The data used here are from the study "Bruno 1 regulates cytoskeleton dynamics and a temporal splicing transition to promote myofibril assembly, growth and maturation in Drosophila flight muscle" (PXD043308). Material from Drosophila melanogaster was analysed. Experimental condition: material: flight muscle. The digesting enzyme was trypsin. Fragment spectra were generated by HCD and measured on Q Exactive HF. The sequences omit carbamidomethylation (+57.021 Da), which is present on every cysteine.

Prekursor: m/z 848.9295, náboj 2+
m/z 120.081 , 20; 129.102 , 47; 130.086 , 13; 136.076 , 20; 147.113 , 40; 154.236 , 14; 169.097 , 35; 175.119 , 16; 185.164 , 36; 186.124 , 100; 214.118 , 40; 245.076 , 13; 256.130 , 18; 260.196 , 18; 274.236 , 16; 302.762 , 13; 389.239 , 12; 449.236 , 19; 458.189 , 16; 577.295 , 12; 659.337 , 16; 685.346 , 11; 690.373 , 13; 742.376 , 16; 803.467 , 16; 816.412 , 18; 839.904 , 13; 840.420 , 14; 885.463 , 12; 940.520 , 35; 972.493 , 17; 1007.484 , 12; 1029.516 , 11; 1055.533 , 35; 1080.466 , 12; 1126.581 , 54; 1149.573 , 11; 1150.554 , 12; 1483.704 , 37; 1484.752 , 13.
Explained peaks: y1 +K 147.11; y5 449.24; y6 +Q 577.30; y7 +L 690.37; y8 +L 803.47; y9 +H 940.52; y10 +D 1055.53; y11 +A 1126.58; y14^2 +DEL 742.38; b2 +NV 214.12; b4 +DE 458.19; b9 1007.48; y1-18 129.10; y1-17 130.09; b12-18^2 659.34; a2 186.12; p-17^2 840.42; internal DE 245.08
Top candidate: NVDELADHLLQSGGTK
Estimated confidence: 0.99
Modifications: none; Elemental formula: C71H117N21O27; Theoretical neutral mass: 1695.8428 Da; Cleavages seen: 10 of 15; Protein match: Adenosine kinase (Adk3, Q7JWW6); Location: 264-279